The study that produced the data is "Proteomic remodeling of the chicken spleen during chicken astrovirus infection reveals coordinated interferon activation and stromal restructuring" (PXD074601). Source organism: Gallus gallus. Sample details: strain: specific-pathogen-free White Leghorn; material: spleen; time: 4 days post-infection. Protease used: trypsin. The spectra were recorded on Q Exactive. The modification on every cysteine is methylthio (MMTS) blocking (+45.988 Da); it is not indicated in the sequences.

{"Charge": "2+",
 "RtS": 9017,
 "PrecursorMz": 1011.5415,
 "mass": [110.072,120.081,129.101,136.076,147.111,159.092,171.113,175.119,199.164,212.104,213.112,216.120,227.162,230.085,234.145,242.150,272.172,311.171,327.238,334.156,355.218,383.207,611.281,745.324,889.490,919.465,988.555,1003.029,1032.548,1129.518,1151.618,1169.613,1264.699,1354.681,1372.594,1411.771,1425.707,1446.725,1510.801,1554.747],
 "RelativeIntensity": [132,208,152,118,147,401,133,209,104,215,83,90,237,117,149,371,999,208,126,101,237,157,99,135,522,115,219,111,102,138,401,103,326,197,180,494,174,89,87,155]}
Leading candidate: VAALIEAANHIDDIAGTLSK
Match confidence: high
Chemical formula: C88H148N24O30; Monoisotopic mass: 2021.0793 Da; Intensity explained: 30%; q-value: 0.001; Precursor neutral mass: 2021.068 Da; Specificity: one end was not made by the enzyme; Residues the ladder does not order: V1-A2, A8-N9, D12-I14, A15-L18
Assigned peaks:
mz,ion
110.072,imm(H)
129.101,y1-H2O
147.111,y1
171.113,b2
234.145,y2
242.150,b3
919.465,y9
1003.029,p-NH3++
1032.548,y10
1151.618,y11-H2O
1169.613,y11
1354.681,y13
1425.707,y14
1446.725,b14
1554.747,y15